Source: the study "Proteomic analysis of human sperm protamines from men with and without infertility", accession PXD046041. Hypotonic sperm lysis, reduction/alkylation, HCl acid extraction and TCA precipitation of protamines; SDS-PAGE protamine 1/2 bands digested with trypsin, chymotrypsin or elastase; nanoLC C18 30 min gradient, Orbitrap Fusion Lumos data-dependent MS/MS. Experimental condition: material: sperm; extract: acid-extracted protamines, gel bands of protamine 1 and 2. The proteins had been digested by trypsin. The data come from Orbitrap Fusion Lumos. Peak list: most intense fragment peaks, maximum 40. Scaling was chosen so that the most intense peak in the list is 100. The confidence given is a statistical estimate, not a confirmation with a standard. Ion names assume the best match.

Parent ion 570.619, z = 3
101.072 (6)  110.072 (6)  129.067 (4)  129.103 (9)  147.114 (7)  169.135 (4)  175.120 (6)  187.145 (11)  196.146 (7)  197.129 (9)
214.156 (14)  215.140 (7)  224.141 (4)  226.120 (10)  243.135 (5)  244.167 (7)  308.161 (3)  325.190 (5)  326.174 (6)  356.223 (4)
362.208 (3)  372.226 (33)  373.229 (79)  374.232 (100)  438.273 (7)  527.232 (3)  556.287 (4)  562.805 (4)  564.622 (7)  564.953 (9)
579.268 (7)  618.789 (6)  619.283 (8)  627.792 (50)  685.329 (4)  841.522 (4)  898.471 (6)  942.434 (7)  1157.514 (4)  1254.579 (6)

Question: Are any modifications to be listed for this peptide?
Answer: Yes, record carbamidomethylation on H11.

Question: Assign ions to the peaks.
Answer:
  101.072 a1
  110.072 imm. H
  129.103 y1-H2O
  147.114 y1
  214.156 a2
  224.141 b2-H2O
  325.190 b3-H2O
  326.174 b3-NH3
  362.208 y3
  438.273 b4-H2O
  527.232 y8-NH3++
  556.287 y4
  564.622 precursor-H2O+++
  564.953 precursor-NH3+++
  579.268 y9++
  618.789 y10-H2O++
  619.283 y10-NH3++
  627.792 y10++
  685.329 y5
  942.434 y7
  1254.579 y10

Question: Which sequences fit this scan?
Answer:
- QITIPSQEQEH[Carbamidomethyl]SQK	85%
- something unlisted	15%

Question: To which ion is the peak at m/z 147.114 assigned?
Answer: The ion observed at m/z 147.114 is y1. It represents the last residue (K), charge 1+.